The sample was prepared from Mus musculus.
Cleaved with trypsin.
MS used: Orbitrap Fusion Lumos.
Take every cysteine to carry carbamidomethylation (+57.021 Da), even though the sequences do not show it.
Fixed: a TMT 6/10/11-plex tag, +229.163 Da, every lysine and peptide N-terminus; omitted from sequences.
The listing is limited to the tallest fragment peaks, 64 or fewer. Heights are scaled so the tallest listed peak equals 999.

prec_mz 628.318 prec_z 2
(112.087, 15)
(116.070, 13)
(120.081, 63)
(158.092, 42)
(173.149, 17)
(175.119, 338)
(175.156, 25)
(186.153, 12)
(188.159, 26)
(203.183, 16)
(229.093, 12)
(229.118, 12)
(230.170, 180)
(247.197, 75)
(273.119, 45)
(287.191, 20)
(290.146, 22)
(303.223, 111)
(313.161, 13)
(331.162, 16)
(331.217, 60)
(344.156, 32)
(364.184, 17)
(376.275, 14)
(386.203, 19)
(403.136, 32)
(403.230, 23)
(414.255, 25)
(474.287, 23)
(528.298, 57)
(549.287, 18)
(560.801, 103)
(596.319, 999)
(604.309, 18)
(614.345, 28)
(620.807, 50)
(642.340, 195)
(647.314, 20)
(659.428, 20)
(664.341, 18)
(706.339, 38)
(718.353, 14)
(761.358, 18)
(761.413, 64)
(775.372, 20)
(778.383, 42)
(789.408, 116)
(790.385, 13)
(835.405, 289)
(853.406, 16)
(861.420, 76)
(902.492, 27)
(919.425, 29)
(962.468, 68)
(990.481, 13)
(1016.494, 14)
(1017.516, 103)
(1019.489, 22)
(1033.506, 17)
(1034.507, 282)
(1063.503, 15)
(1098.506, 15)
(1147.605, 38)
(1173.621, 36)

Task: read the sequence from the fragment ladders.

Neutral mass 1254.621 Da (precursor m/z 628.318, 2+).

Series: y; read from: C-terminus; start: water plus a proton (19.018):
y1 175.119: +156.101 = R
y2 290.146: +115.027 = D
y3 403.230: +113.084 = L/I
y5 664.341: +261.111 = a gap (could be F + N, in either order)
y6 778.383: +114.042 = N
Gap between the last y ion and the whole peptide (MH+): 477.25 = a gap (could be M(+15.99) + T, after taking off the terminal +229.16, in either order)

b series read N-terminus first; origin at a proton (1.007):
b1 331.217: +330.210 = T with the terminal +229.16
b? 706.339: +375.122 = a gap, not read here
b? 853.406: +147.067 = F
From the final b ion to the whole peptide (MH+ minus water): 384.21 = a gap, not read here

Given the precursor mass, the b ion at 331.217 and the y ion at 778.383 break bonds that are 147.04 apart: M(+15.99)
Given the precursor mass, the b ion at 706.339 and the y ion at 664.341 break bonds that are 114.04 apart: N

The matched sequence, TM(ox)NNFLDR, has a theoretical mass of 1254.623 Da. The steps do not tell L from I, so the letters chosen there are not shown by the ladders.

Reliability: 99%
Peaks accounted for:
- Imm-R-NH3, 112.087
- Imm-F, 120.081
- y1-NH3, 158.092
- y1, 175.119
- tag ion, 230.170
- y2-NH3, 273.119
- y2, 290.146
- a1, 303.223
- b1, 331.217
- y3-NH3, 386.203
- y3, 403.230
- b2-CH4SO, 414.255
- b3-CH4SO, 528.298
- precursor-CH4SO^2+, 596.319
- b4-CH4SO, 642.340
- y5-NH3, 647.314
- y5, 664.341
- b4, 706.339
- y6-NH3, 761.358
- y6, 778.383
- b5-CH4SO, 789.408
- b5, 853.406
- y7-CH4SO, 861.420
- b6-CH4SO, 902.492
- b7-CH4SO, 1017.516
- b7-H2O, 1063.503